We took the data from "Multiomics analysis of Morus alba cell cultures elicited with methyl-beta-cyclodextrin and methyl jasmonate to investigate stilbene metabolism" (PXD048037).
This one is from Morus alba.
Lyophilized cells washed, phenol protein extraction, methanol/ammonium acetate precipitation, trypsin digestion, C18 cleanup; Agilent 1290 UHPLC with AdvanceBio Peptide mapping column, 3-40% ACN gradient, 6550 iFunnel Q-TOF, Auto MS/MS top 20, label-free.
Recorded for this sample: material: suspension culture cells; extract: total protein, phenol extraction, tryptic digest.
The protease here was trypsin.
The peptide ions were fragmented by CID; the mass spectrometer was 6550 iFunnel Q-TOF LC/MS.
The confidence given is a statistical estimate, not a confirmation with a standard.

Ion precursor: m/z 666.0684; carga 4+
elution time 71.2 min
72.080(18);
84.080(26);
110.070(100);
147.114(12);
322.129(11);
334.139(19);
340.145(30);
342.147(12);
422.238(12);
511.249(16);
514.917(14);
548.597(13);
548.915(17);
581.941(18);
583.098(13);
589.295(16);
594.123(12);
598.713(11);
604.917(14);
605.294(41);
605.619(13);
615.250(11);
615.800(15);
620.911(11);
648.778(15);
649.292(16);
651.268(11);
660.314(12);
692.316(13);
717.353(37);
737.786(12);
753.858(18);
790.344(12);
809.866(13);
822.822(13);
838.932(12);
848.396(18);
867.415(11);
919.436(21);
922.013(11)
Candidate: unidentified